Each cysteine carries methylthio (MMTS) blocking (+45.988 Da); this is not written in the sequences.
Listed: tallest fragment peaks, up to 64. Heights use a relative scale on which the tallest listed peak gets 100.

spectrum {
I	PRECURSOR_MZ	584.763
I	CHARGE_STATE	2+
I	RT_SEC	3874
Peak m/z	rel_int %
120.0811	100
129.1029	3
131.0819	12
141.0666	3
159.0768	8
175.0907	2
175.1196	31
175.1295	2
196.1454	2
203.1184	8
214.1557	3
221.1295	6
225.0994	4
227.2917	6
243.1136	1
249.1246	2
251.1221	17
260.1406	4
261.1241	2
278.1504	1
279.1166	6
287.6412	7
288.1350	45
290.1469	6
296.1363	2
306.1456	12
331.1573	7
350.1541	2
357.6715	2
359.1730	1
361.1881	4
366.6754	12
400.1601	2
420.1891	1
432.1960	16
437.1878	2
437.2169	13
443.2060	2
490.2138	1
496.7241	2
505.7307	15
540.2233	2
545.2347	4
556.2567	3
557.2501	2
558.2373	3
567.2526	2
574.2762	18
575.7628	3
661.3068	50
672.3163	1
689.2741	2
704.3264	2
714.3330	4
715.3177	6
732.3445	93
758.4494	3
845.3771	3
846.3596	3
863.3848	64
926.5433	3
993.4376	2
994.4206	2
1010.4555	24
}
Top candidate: GTFMASHFDR
Reliability: very strong
Elemental formula: C51H73N15O15S
Monoisotopic mass: 1167.5131 Da
Intensity explained: 90%
Backbone bonds with an ion: 9 of 9
Termini: one end was not made by the enzyme
Stretches of unproven order: none
Explained peaks:
120.0811,imm(F)
131.0819,a2
141.0666,b2-H2O
159.0768,b2
175.1196,y1
221.1295,int(TF-CO)
225.0994,int(SH)
249.1246,int(TF)
251.1221,int(FM-CO)
278.1504,a3
279.1166,int(FM)
288.1350,b3-H2O
290.1469,y2
296.1363,int(ASH)
306.1456,b3
331.1573,y5(2+)
350.1541,int(FMA)
357.6715,y6-H2O(2+)
366.6754,y6(2+)
400.1601,int(HFD)
420.1891,y3-NH3
432.1960,y7(2+)
437.1878,b4
437.2169,y3
443.2060,int(ASHF)
490.2138,b5-H2O
496.7241,y8-H2O(2+)
505.7307,y8(2+)
556.2567,y9(2+)
557.2501,y4-NH3
574.2762,y4
575.7628,precursor-H2O(2+)
661.3068,y5
714.3330,y6-H2O
715.3177,y6-NH3
732.3445,y6
845.3771,y7-H2O
846.3596,y7-NH3
863.3848,y7
994.4206,b9
1010.4555,y8

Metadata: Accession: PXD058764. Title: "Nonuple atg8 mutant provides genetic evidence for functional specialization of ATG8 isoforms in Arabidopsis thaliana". Biological source: Arabidopsis thaliana. Conditions of this sample: strain: Col-0; material: seedlings, 7-day-old; extract: streptavidin pull-down of biotinylated proteins, on-bead trypsin digest. Cleaved with trypsin. Spectra from Orbitrap Exploris 480, fragmentation method HCD.